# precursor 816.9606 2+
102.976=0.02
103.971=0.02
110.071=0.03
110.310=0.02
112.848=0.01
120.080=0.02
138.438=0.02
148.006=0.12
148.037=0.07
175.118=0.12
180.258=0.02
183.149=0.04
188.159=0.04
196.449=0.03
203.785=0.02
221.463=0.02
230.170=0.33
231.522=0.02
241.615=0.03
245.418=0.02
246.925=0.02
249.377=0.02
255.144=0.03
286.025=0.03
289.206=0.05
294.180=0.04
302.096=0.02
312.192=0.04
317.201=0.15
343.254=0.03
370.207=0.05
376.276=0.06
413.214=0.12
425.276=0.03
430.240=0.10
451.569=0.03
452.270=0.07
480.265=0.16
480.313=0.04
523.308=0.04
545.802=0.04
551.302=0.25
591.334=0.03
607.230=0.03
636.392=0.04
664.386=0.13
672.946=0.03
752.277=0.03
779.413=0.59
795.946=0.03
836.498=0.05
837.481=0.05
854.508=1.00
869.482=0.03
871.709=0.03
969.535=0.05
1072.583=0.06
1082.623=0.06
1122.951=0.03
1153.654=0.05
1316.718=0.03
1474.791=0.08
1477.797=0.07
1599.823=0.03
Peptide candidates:
1. [+229.1629]-SYAIDPITLPSAR (99%)
PTMs: a TMT 6/10/11-plex tag on the N-terminus; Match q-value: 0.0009; Order not fixed by the main ion series: P6-L9, P10-A12
Peak identities: y1 = 175.118, cleaved tag = 230.170, a1 = 289.206, int PIT-18 = 294.180, int PIT = 312.192, b1 = 317.201, y4-17 = 413.214, int PITL = 425.276, y4 = 430.240, a2 = 452.270, b2 = 480.265, a3 = 523.308, b3 = 551.302, a4 = 636.392, b4 = 664.386, b5 = 779.413, y8-18 = 836.498, y8-17 = 837.481, y8 = 854.508, y9 = 969.535, b8-18 = 1072.583, y10 = 1082.623, y11 = 1153.654, y12 = 1316.718

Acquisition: Digest: trypsin. Instrument of acquisition: Orbitrap Fusion Lumos.